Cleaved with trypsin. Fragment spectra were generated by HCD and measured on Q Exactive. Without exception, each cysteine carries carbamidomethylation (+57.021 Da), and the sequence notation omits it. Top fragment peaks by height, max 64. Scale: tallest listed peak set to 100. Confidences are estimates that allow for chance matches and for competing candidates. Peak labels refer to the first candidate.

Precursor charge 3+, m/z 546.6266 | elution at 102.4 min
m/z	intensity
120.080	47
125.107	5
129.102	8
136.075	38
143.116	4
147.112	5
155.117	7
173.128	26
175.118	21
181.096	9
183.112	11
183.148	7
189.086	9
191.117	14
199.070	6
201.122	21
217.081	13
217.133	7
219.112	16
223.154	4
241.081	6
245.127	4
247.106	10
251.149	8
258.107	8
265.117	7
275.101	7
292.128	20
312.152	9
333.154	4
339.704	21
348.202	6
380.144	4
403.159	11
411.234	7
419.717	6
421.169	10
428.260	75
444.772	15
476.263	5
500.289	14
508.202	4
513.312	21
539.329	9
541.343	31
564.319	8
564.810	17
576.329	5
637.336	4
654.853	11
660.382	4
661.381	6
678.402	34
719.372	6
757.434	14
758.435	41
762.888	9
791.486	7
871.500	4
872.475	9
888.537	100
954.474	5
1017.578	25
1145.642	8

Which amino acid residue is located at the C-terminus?
Arginine, i.e. R.

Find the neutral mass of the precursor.
The m/z less the proton mass (1.00728), all multiplied by 3, is 1636.858 Da.

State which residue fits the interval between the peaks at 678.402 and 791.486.
A gap of 113.084 fits leucine or isoleucine (L/I), residue mass 113.084.

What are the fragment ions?
imm(Y) = 136.075 | a2 = 173.128 | y1 = 175.118 | b2-H2O = 183.112 | internal SQ(+0.98)-CO = 189.086 | internal SQ(+0.98)-H2O = 199.070 | b2 = 201.122 | internal SQ(+0.98) = 217.081 | internal IH-CO = 223.154 | internal IH = 251.149 | internal QE = 258.107 | internal YQ = 292.128 | b3-H2O = 312.152 | y6++ = 339.704 | internal PIH = 348.202 | internal SQ(+0.98)Y = 380.144 | y4-NH3 = 411.234 | internal Q(+0.98)YQ = 421.169 | y4 = 428.260 | y8++ = 444.772 | y9-H2O++ = 500.289 | internal SQ(+0.98)YQ = 508.202 | y5 = 541.343 | y10-H2O++ = 564.319 | y10-NH3++ = 564.810 | y11++ = 654.853 | y6-NH3 = 661.381 | y6 = 678.402 | y12++ = 719.372 | y13++ = 762.888 | y7 = 791.486 | y8 = 888.537 | y9 = 1017.578 | y10 = 1145.642

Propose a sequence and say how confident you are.
* LSQ(+0.98)YQEPIHLPGVR 99%

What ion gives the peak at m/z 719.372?
m/z: 719.372 | Ion: y12++ | Description: the last 12 residues (QYQEPIHLPGVR), charge 2+

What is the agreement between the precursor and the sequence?
The error is +0.4 ppm, given a calculated m/z of 546.6264.